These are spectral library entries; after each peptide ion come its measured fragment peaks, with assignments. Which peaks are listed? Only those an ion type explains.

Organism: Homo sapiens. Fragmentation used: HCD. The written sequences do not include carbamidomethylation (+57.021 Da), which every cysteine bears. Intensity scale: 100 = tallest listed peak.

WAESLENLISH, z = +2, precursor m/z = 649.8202
156.0765 = 24% <y1>
159.0912 = 67% <imm. W>
230.1282 = 62% <a2>
243.1087 = 48% <y2>
258.1237 = 90% <b2>
356.1904 = 25% <y3>
387.1657 = 45% <b3>
583.3166 = 28% <y5>
640.8190 = 15% <precursor-H2O^2>
641.3055 = 63% <precursor-NH3^2>
712.3596 = 49% <y6>
825.4463 = 32% <y7>
912.4746 = 69% <y8>
1041.5184 = 100% <y9>
1112.5582 = 45% <y10>
Assignment confidence: 0.99

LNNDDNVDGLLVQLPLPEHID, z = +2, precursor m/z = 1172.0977
110.0714 = 5% <imm. H>
143.1180 = 4% <internal GL-CO>
171.1130 = 4% <internal GL>
214.1191 = 17% <internal NV>
223.1561 = 3% <internal HI-CO>
228.1346 = 7% <b2>
230.0773 = 3% <internal ND>
251.1499 = 4% <internal HI>
341.2176 = 5% <internal LVQ>
344.1193 = 3% <internal NND>
345.1050 = 3% <internal NDD>
364.1617 = 28% <internal PEH>
384.1863 = 22% <y3>
459.1474 = 4% <internal NNDD>
477.2449 = 23% <internal LPEH>
555.2061 = 3% <b5-NH3>
574.2957 = 16% <internal PLPEH>
610.2849 = 100% <y5>
669.2487 = 12% <b6-NH3>
687.3811 = 20% <internal PLPEHI>
723.3752 = 5% <y6>
768.3276 = 14% <b7-NH3>
785.3387 = 5% <b7>
820.4223 = 92% <y7>
933.5087 = 39% <y8>
939.3863 = 5% <b9-H2O>
1044.5499 = 30% <y9-NH3>
1053.4629 = 13% <b10-NH3>
1061.5598 = 5% <y9>
1160.6218 = 34% <y10>
1273.7255 = 39% <y11>
1443.8276 = 18% <y13>
1558.8464 = 23% <y14>
Assignment confidence: 0.99

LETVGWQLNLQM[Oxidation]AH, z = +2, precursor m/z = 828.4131
110.0723 = 9% <imm. H>
156.0776 = 45% <y1>
159.0920 = 20% <imm. W>
173.1297 = 18% <internal TV-CO>
201.1242 = 16% <internal TV>
215.1402 = 33% <a2>
228.1365 = 12% <internal LN>
243.1348 = 92% <b2>
326.1729 = 100% <b3-H2O>
344.1835 = 87% <b3>
374.1518 = 14% <y3>
425.2377 = 30% <b4-H2O>
729.3380 = 44% <y6>
842.4174 = 42% <y7>
953.4517 = 16% <y8-NH3>
1149.5789 = 17% <y10-CH4SO>
1213.5848 = 93% <y10>
Assignment confidence: 0.90